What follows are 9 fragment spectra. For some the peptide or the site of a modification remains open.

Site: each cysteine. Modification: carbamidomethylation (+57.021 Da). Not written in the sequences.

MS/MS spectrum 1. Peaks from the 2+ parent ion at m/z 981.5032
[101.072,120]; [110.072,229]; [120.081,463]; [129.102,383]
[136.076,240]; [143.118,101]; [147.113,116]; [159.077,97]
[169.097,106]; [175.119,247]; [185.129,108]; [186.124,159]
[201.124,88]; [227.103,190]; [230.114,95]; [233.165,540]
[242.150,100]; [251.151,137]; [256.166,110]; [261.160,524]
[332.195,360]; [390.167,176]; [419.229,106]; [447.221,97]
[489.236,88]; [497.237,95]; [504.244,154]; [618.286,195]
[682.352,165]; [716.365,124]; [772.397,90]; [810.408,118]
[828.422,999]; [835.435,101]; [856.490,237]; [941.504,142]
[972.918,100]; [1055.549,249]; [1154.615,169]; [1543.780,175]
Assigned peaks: y_4 = 447.221 | y_5 +G = 504.244 | y_6 +N = 618.286 | y_8 +PI = 828.422 | y_9 +L = 941.504 | y_10 +N = 1055.549 | y_11 +V = 1154.615 | y_14 +PEY = 1543.780 | y_14 2+ = 772.397 | b_2 +FL = 261.160 | b_3 +A = 332.195 | b_4 +S = 419.229 | a_2 = 233.165 | internal-AS = 159.077 | internal-LA = 185.129 | internal-GK = 186.124 | internal-PE = 227.103 | internal-PEY = 390.167 | internal-PEYV = 489.236 | internal-PEYVNL = 716.365 | immonium F = 120.081 | immonium Y = 136.076
Plausible peptides: {"FLASPEYVNLPINGNGKQ(deam)": "75%", "FLASPEYVNLPINGN(deam)GKQ": "25%"}
The doubt is over which residue is modified.

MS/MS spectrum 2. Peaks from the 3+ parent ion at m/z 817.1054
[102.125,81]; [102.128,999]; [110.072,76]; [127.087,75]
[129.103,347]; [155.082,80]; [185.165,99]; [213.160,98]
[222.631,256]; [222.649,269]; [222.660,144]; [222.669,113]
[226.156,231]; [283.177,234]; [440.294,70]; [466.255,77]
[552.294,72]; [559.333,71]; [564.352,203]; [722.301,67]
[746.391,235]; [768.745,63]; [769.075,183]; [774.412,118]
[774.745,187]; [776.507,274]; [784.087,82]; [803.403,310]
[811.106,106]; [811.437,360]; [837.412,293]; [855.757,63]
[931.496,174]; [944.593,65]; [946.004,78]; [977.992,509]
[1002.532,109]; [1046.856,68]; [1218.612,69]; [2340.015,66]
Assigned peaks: y_5 = 559.333 | y_7 +ED = 803.403 | y_8 +K = 931.496 | y_8 2+ = 466.255 | y_9 +A = 1002.532 | y_10 2+ +T = 552.294 | y_11 +D = 1218.612 | y_16 2+ = 837.412 | y_19 2+ +PAL = 977.992 | y_22 3+ +GPK = 746.391 | y_23 3+ +L = 784.087 | b_2 +VL = 213.160 | b_8 = 776.507 | b_10 +PA = 944.593 | b_19 2+ = 946.004 | y_1-H2O = 129.103 | a_2 = 185.165 | parent-H2O 3+ = 811.106 | parent-NH3 3+ = 811.437 | internal-GPK = 283.177
Plausible peptides: {"VLGPKPALPAGTEDTAKEDAANRK": "90%"}
Modified residues: none; Calculated mass: 2448.2973 Da; Matched intensity: 52%

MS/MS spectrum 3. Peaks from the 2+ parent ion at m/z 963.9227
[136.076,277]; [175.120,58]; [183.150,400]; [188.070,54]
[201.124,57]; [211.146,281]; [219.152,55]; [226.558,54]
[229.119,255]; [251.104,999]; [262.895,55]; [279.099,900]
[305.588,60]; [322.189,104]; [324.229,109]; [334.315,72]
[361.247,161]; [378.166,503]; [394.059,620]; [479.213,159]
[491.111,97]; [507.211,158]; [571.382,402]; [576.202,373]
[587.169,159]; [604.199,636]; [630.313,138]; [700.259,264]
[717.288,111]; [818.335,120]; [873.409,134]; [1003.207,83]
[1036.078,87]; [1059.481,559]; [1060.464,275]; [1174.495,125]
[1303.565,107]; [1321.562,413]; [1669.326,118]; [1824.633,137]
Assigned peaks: y_1 +R = 175.120 | y_2 +F = 322.189 | y_5 +NGH = 630.313 | y_7 +NE = 873.409 | y_10 +DGE = 1174.495 | y_11 +F = 1321.562 | b_2 +DY = 279.099 | b_3 +V = 378.166 | b_4 +E = 507.211 | y_11-H2O = 1303.565 | a_2 = 251.104 | a_4 = 479.213 | internal-VE-CO = 201.124 | internal-VE = 229.119 | immonium Y = 136.076
Plausible peptides: {"DYVEVFDGENENGHFR": "99%"}
Modified residues: none; Calculated mass: 1925.8180 Da; Matched intensity: 45%

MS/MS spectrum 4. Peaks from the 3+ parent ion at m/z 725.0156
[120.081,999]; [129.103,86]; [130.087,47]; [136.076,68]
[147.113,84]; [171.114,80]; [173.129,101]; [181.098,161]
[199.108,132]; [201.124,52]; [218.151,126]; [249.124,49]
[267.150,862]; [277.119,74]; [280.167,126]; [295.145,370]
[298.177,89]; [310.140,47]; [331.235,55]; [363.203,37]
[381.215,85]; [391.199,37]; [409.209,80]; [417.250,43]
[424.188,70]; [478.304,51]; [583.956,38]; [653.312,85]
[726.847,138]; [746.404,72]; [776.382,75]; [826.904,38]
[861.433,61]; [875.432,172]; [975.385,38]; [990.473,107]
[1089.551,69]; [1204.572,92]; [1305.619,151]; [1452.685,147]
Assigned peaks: y_1 +K = 147.113 | y_2 +A = 218.151 | y_3 +I = 331.235 | y_4 +F = 478.304 | y_6 +HM = 746.404 | y_7 +D = 861.433 | y_8 +E = 990.473 | y_9 +V = 1089.551 | y_10 +D = 1204.572 | y_11 +T = 1305.619 | y_11 2+ = 653.312 | y_12 +F = 1452.685 | y_12 2+ = 726.847 | y_13 2+ +V = 776.382 | y_14 2+ +T = 826.904 | y_15 2+ +P = 875.432 | y_15 3+ = 583.956 | b_2 +FF = 295.145 | b_3 +E = 424.188 | y_1-H2O = 129.103 | y_1-NH3 = 130.087 | y_2-NH3 = 201.124 | a_2 = 267.150 | internal-PT-CO = 171.114 | internal-PT-H2O = 181.098 | internal-PT = 199.108 | internal-FT = 249.124 | internal-FE = 277.119 | internal-PTV-H2O = 280.167 | internal-PTV = 298.177 | immonium F = 120.081
Plausible peptides: {"FFEPTVFTDVEDHMFIAK": "99%"}
Modified residues: none; Calculated mass: 2172.0238 Da; Matched intensity: 90%

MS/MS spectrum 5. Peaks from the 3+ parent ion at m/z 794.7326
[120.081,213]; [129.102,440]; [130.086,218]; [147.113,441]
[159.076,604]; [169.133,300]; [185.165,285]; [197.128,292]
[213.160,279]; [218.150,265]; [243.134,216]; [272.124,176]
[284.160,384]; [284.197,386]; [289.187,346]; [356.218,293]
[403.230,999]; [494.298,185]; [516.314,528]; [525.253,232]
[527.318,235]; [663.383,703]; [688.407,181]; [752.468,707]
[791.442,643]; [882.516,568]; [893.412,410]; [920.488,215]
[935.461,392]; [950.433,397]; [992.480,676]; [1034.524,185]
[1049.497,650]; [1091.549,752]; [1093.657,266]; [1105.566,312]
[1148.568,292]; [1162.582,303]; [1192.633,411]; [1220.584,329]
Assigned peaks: y_1 +K = 147.113 | y_2 +A = 218.150 | y_3 +A = 289.187 | y_4 +N = 403.230 | y_5 +I = 516.314 | y_6 +F = 663.383 | y_7 +Q = 791.442 | y_8 +E = 920.488 | y_9 +N = 1034.524 | y_10 +G = 1091.549 | y_11 +E = 1220.584 | y_1-H2O = 129.102 | y_1-NH3 = 130.086 | immonium F = 120.081
Plausible peptides: {"R(cit)LGEHNIEVLEGNEQFINAAK": "35%", "RLGEHN(deam)IEVLEGNEQFINAAK": "35%", "RLGEHNIEVLEGNEQFINAAK selected as M+1": "15%"}

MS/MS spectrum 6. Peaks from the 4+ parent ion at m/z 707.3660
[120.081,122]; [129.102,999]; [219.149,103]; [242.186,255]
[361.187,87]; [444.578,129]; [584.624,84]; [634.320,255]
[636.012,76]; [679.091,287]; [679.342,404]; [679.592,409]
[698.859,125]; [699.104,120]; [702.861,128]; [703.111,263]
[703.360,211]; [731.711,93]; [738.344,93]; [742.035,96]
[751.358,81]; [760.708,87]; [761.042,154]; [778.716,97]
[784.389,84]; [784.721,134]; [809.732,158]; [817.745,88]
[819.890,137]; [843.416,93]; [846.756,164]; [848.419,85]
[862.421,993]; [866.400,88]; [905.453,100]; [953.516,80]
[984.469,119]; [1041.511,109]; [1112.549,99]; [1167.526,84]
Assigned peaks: y_5 = 634.320 | y_7 +VD = 848.419 | y_12 2+ = 751.358 | y_13 2+ +H = 819.890 | y_14 3+ +L = 584.624 | y_16 2+ +SE = 984.469 | y_19 3+ +AQL = 760.708 | y_20 3+ +F = 809.732 | y_21 3+ +T = 843.416 | y_22 3+ +G = 862.421 | y_23 4+ +K = 679.091 | b_2 +LK = 242.186 | b_19 3+ = 731.711 | y_1-H2O = 129.102 | parent-H2O 4+ = 702.861 | parent-NH3 4+ = 703.111 | immonium F = 120.081 | y_23 4+ M+1 = 679.342 | y_23 4+ M+2 = 679.592 | parent-NH3 4+ M+1 = 703.360 | y_19 3+ M+1 = 761.042
Plausible peptides: {"LKGTFAQLSELHCDKLHVDPENFK": "90%"}
Modified residues: only the fixed ones; Calculated mass: 2825.4170 Da; Matched intensity: 73%

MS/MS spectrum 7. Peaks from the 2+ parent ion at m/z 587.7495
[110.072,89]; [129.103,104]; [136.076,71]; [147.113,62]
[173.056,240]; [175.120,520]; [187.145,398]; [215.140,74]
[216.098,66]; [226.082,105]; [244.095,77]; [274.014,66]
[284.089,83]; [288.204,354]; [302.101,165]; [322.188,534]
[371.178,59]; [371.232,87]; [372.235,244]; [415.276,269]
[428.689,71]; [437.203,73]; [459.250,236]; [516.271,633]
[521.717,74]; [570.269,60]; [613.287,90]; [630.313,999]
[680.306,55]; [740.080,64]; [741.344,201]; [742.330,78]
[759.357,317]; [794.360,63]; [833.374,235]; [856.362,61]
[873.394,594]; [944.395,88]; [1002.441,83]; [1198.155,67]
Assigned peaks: y_1 +R = 175.120 | y_2 +F = 322.188 | y_3 +H = 459.250 | y_4 +G = 516.271 | y_5 +N = 630.313 | y_6 +E = 759.357 | y_7 +N = 873.394 | y_7 2+ = 437.203 | y_8 +E = 1002.441 | b_2 +DG = 173.056 | b_3 +E = 302.101 | y_5-NH3 = 613.287 | y_6-H2O = 741.344 | y_6-NH3 = 742.330 | y_6-H2O 2+ = 371.178 | y_7-NH3 2+ = 428.689 | b_3-H2O = 284.089 | internal-EN-CO = 216.098 | internal-EN-H2O = 226.082 | internal-EN = 244.095 | immonium H = 110.072
Plausible peptides: {"DGENENGHFR": "99%"}
Modified residues: none; Calculated mass: 1173.4799 Da; Matched intensity: 68%

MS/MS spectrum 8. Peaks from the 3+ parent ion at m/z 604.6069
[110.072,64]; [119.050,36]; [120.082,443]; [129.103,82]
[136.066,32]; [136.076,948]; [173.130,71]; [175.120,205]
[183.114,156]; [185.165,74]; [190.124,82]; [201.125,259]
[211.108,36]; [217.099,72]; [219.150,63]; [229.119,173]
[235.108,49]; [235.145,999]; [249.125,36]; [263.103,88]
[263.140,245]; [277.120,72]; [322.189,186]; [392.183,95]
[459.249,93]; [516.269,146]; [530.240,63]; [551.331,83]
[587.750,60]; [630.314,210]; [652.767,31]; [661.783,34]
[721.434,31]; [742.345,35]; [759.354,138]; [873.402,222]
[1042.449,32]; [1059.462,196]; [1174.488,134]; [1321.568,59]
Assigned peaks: y_1 +R = 175.120 | y_2 +F = 322.189 | y_3 +H = 459.249 | y_4 +G = 516.269 | y_5 +N = 630.314 | y_6 +E = 759.354 | y_7 +N = 873.402 | y_9 +GE = 1059.462 | y_9 2+ = 530.240 | y_10 +D = 1174.488 | y_10 2+ = 587.750 | y_11 +F = 1321.568 | b_2 +YV = 263.140 | b_3 +E = 392.183 | y_9-NH3 = 1042.449 | y_11-NH3 2+ = 652.767 | a_2 = 235.145 | internal-VE-CO = 201.125 | internal-VE-H2O = 211.108 | internal-VE = 229.119 | internal-FD-CO = 235.108 | internal-FD = 263.103 | immonium H = 110.072 | immonium F = 120.082 | immonium Y = 136.076
Plausible peptides: {"YVEVFDGENENGHFR": "99%"}
Modified residues: none; Calculated mass: 1810.7911 Da; Matched intensity: 84%

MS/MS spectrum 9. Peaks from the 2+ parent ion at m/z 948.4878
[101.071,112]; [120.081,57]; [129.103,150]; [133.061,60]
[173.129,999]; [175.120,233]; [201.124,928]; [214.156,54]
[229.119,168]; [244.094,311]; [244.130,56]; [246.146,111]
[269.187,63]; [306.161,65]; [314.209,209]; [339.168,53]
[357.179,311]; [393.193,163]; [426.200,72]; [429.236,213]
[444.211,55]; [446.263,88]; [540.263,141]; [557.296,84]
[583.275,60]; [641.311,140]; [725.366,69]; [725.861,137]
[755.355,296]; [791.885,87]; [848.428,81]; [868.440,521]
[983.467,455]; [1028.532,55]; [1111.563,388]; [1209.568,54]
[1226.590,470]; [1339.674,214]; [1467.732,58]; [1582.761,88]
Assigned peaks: y_1 +R = 175.120 | y_2 +M = 306.161 | y_3 +S = 393.193 | y_4 +F = 540.263 | y_5 +T = 641.311 | y_6 +N = 755.355 | y_7 +I = 868.440 | y_8 +D = 983.467 | y_9 +K = 1111.563 | y_10 +D = 1226.590 | y_11 +L = 1339.674 | y_12 +Q = 1467.732 | y_13 +D = 1582.761 | y_13 2+ = 791.885 | y_14 2+ +L = 848.428 | b_2 +SL = 201.124 | b_3 +L = 314.209 | b_4 +D = 429.236 | b_5 +Q = 557.296 | b_9 = 1028.532 | y_10-NH3 = 1209.568 | y_12-H2O 2+ = 725.366 | y_12-NH3 2+ = 725.861 | a_2 = 173.129 | internal-LD = 229.119 | internal-DQ = 244.094 | internal-DK = 244.130 | internal-LDQ = 357.179 | internal-DINT = 444.211 | immonium Q = 101.071 | immonium F = 120.081
Plausible peptides: {"SLLDQLDKDINTFSMR": "99%"}
Modified residues: none; Calculated mass: 1894.9459 Da; Matched intensity: 91%

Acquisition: Sample organism: Homo sapiens. The data were collected using HCD fragmentation.